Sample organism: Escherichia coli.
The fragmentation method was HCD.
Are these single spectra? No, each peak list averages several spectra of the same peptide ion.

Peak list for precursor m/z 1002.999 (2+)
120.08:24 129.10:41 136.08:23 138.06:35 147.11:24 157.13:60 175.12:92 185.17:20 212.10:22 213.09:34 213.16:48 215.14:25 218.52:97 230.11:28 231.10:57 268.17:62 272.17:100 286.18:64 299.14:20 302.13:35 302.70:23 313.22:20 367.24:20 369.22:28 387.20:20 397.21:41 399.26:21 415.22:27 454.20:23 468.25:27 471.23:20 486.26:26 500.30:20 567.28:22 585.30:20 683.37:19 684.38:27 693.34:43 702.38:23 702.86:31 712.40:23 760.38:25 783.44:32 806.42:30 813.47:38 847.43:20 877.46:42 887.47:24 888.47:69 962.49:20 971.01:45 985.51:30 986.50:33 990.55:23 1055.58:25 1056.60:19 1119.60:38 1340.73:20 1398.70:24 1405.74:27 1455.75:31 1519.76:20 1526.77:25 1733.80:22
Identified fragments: y1 +K 147.11, y5 693.34, y6 +I 806.42, y7 +A 877.46, y8 +L 990.55, y9 +E 1119.60, y12(2+) +GDI 702.86, y13 +N[Deamidated] 1519.76, y13(2+) 760.38, b3 +ALT 286.18, b4 +E 415.22, b5 +A 486.26, y1-H2O 129.10, y4-CH4SO 500.30, y7-CH4SO 813.47, y9-CH4SO 1055.58, y12-CH4SO 1340.73, y13-CH4SO 1455.75, b3-H2O 268.17, b4-H2O 397.21, b5-H2O 468.25, a2 157.13, p-CH4SO(2+) 971.01, internal TEA 302.13, y9-CH4SO+i 1056.60
Matches:
1. ALTEAN[Deamidated]GDIELAIENM[Oxidation]RK (99%)
Protein: Elongation factor Ts (tsf, P0A6P1)